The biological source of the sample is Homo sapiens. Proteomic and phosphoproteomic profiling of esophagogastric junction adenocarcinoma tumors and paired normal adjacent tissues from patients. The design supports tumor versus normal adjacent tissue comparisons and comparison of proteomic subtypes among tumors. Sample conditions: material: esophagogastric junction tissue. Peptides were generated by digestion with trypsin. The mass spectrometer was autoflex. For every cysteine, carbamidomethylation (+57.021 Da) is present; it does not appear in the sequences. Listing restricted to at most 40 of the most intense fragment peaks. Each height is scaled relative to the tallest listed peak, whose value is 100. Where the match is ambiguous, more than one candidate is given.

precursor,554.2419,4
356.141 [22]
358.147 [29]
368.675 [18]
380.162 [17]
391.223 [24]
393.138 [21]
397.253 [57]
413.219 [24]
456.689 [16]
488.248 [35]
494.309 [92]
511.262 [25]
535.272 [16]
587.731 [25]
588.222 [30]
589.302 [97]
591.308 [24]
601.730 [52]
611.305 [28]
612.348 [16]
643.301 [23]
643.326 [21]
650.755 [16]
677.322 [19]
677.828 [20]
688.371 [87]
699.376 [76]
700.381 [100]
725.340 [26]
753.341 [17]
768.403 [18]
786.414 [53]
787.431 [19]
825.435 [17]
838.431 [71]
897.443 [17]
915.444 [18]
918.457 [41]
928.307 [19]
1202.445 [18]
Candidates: {"FVHCTHEMCPEEYPHLK": "90%"}
Elemental formula: C97H140N26O28S3 | Monoisotopic mass: 2212.9493 Da | Cleavages seen: 5 of 16 | Species: Homo sapiens | Order not fixed by the main ion series: F1-C9, E12-Y13, H15-K17
Identified fragments:
y3	397.253
y4	494.309
y6	786.414
y7	915.444
b9	1202.445
b9++	601.730
y6-H2O	768.403
y7-H2O	897.443
y10-H2O++	643.301
int. PEE	356.141
int. YPHL	511.262